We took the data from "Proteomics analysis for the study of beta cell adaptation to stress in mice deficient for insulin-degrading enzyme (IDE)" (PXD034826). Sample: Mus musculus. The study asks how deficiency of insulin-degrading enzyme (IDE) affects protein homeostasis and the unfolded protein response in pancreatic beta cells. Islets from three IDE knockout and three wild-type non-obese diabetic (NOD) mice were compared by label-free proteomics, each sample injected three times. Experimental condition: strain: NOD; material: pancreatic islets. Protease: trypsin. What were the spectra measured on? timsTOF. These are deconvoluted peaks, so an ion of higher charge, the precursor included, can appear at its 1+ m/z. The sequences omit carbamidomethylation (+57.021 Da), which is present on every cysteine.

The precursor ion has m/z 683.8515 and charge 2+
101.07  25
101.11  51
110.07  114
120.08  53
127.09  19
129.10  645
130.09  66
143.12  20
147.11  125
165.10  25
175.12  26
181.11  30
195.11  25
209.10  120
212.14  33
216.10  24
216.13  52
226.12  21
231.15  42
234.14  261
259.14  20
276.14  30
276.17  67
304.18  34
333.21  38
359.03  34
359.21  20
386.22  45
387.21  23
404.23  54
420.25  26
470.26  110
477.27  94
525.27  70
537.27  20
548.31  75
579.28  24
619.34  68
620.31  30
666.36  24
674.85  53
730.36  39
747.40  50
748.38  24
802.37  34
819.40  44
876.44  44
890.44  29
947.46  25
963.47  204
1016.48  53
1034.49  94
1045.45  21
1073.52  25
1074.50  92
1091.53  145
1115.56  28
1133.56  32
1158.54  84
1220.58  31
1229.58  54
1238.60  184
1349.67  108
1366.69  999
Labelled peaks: 1366.69 = parent, 129.10 = y1-H2O, 234.14 = y2, 963.47 = y10, 1238.60 = y12, 1091.53 = y11, 147.11 = y1, 477.27 = y5, 1034.49 = b10, 1074.50 = y11-NH3, 548.31 = y6, 619.34 = y7, 276.17 = b2, 130.09 = y1-NH3, 404.23 = b3, 674.85 = parent-H2O²⁺, 1016.48 = b10-H2O, 120.08 = imm. F, 216.13 = y2-H2O, 101.11 = a1, 747.40 = y8, 386.22 = b3-H2O, 876.44 = y9, 819.40 = b7, 333.21 = y3, 802.37 = b7-NH3, 1133.56 = b11, 1220.58 = b12, 620.31 = b5, 276.14 = int. FQ, 890.44 = b8, 1115.56 = b11-H2O, 420.25 = y4, 947.46 = b9, 101.07 = imm. Q, 1073.52 = y11-H2O, 216.10 = int. QS, 387.21 = b3-NH3, 259.14 = b2-NH3, 537.27 = y11-H2O²⁺
Proposed peptide: KFQSEQAAGSVSK
Match probability: 99%
Runners-up: none
Modifications: none; Calculated monoisotopic mass: 1365.6888 Da; Precursor mass error: -0.3 ppm; Explained intensity: 78%; Backbone bonds with an ion: 12 of 12; Source protein: Mitochondrial fission 1 protein (Fis1, Q9CQ92); Protein positions: 20-32; Organism: Mus musculus; Precursor neutral mass: 1365.688 Da; Stretches of unproven order: none